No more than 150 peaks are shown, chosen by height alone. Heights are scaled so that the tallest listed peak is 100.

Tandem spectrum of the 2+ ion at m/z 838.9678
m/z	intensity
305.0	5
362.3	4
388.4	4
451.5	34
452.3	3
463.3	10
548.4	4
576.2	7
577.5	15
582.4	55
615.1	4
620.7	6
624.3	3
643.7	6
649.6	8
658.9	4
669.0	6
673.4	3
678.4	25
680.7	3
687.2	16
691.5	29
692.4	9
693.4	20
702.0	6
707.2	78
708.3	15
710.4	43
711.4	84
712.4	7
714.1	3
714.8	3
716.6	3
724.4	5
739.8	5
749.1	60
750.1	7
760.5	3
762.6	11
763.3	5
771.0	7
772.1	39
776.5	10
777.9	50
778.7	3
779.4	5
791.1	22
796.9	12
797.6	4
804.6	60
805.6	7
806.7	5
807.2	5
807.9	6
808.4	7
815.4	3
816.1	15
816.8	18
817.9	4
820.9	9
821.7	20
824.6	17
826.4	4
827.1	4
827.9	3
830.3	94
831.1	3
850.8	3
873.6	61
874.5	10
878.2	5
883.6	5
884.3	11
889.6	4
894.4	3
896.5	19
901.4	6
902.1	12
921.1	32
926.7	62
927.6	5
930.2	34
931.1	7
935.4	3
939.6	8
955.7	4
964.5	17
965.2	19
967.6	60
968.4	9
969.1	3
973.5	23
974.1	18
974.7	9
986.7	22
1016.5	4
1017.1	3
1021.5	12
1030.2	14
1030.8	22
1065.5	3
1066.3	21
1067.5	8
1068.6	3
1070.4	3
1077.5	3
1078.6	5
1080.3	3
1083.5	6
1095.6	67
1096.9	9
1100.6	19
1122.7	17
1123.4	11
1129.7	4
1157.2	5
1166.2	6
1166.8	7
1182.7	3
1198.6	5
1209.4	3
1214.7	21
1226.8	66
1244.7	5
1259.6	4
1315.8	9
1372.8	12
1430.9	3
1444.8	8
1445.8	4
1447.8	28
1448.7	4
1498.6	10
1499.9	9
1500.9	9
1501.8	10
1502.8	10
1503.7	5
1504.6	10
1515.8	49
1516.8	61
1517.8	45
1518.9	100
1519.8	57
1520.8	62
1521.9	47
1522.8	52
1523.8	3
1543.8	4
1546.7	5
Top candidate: [+304.2071]-GTNNLYQMK[+304.2071] [99%]
PTMs: a TMTpro tag on the N-terminus and a TMTpro tag on K9
Formula: C61[13C]14H123N15[15N]4O21S
Backbone bonds with an ion: 8 of 8
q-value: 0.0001
Order not shown by the fragments: none
Peaks accounted for: 362.3 = b(1)+; 451.5 = y(1)+; 452.3 = y(1)+ isotope; 463.3 = b(2)+; 577.5 = b(3)+; 582.4 = y(2)+; 673.4 = b(4)-H2O+; 691.5 = b(4)+; 692.4 = b(4)+ isotope; 693.4 = y(3)-NH3+; 710.4 = y(3)+; 776.5 = a(5)+; 804.6 = b(5)+; 805.6 = b(5)+ isotope; 830.3 = prec-H2O++; 873.6 = y(4)+; 874.5 = y(4)+ isotope; 939.6 = a(6)+; 967.6 = b(6)+; 968.4 = b(6)+ isotope; 986.7 = y(5)+; 1078.6 = b(7)-NH3+; 1095.6 = b(7)+; 1100.6 = y(6)+; 1214.7 = y(7)+; 1226.8 = b(8)+; 1315.8 = y(8)+

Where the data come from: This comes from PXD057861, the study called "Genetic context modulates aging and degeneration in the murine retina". Species: Mus musculus. Digestion enzyme: trypsin. These are CID spectra acquired on Orbitrap Eclipse. The fragment scans are low resolution (about ±0.5 m/z).